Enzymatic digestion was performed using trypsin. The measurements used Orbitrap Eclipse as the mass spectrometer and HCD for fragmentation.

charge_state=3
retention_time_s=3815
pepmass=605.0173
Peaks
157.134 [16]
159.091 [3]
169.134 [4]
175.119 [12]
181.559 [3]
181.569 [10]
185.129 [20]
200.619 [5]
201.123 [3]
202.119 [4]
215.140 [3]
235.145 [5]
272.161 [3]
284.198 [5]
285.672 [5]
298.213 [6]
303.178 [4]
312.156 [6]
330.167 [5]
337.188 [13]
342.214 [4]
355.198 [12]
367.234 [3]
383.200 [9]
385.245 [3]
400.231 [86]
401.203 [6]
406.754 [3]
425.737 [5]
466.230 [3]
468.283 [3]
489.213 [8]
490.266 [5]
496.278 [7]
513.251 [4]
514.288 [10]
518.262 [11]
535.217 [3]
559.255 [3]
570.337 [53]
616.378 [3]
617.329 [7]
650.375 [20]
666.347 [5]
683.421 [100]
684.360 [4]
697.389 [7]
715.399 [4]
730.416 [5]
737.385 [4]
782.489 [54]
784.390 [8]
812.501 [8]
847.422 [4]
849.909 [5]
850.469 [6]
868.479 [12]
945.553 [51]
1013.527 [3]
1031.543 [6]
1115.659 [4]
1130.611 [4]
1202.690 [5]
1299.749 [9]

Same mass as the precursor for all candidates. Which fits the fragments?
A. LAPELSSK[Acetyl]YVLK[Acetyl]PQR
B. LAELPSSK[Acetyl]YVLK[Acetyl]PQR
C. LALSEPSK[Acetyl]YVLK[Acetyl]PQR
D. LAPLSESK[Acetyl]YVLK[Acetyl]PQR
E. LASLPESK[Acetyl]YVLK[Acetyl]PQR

The answer is C, LALSEPSK[Acetyl]YVLK[Acetyl]PQR. A count of matched b and y ions gives 17 for A, 17 for B, 22 for C, 17 for D and 19 for E.

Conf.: 0.90
Identified fragments:
175.119 → y1
303.178 → y2
400.231 → y3
200.619 → y3(2+)
570.337 → y4
285.672 → y4(2+)
683.421 → y5
342.214 → y5(2+)
782.489 → y6
945.553 → y7
1115.659 → y8
1202.690 → y9
1299.749 → y10
650.375 → y10(2+)
850.469 → y14(2+)
185.129 → b2
298.213 → b3
385.245 → b4
514.288 → b5
868.479 → b8
1031.543 → b9
1130.611 → b10
383.200 → y3-NH3
367.234 → b4-H2O
496.278 → b5-H2O
425.737 → b8-H2O(2+)
1013.527 → b9-H2O
157.134 → a2
201.123 → int(LS)
272.161 → int(ALS)
284.198 → int(LK[Acetyl])
312.156 → int(LSE-H2O)
330.167 → int(LSE)
337.188 → int(PSK[Acetyl]-H2O)
355.198 → int(PSK[Acetyl])
401.203 → int(ALSE)
518.262 → int(PSK[Acetyl]Y)
617.329 → int(PSK[Acetyl]YV)
730.416 → int(PSK[Acetyl]YVL)